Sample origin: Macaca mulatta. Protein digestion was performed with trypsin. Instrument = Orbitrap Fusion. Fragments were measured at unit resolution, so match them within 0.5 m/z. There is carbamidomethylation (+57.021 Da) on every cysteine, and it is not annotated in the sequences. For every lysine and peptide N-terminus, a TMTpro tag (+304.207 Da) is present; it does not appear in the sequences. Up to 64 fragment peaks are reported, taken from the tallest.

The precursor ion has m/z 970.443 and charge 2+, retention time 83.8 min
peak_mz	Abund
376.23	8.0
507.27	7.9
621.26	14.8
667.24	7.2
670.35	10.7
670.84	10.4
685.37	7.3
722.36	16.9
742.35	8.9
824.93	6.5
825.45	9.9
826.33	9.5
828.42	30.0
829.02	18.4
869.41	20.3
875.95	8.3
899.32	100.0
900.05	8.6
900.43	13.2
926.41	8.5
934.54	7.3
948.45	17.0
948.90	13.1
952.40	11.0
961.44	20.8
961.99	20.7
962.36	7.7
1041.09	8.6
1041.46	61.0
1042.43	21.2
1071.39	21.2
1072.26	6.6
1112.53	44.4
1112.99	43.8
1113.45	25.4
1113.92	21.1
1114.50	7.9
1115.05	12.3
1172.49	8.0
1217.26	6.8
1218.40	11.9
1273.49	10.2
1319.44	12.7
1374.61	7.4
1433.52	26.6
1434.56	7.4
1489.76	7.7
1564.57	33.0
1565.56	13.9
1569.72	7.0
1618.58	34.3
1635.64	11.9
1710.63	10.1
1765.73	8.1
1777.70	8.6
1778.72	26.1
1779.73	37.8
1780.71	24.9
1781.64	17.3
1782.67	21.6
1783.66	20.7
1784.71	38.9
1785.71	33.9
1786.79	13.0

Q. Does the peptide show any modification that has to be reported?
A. No reportable modification.

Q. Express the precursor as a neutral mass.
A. Taking the proton mass 1.00728 off the m/z and then multiplying by 2 gives 1938.871 Da.

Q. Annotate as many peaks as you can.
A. 376.23 b1 | 507.27 b2 | 621.26 b3 | 667.24 y5 | 722.36 b4 | 869.41 b5 | 899.32 y7 | 926.41 b6 | 961.44 parent-H2O^2+ | 1041.46 b7 | 1042.43 b7 isotope | 1071.39 y9 | 1072.26 y9 isotope | 1172.49 b8 | 1218.40 y10 | 1273.49 b9 | 1319.44 y11 | 1433.52 y12 | 1434.56 y12 isotope | 1489.76 b11 | 1564.57 y13 | 1565.56 y13 isotope | 1618.58 b12 | 1765.73 b13

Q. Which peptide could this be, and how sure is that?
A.
- AMNTFGDMTSEEFR 0.99

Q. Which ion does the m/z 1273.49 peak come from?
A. The ion b9 gives the peak at m/z 1273.49; it corresponds to the first 9 residues (AMNTFGDMT), charge 1+.

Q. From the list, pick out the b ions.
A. b1, b2, b3, b4, b5, b6, b7, b8, b9, b11, b12 and b13.

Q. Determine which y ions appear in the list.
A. y5, y7, y9, y10, y11, y12 and y13.

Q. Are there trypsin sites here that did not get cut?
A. None.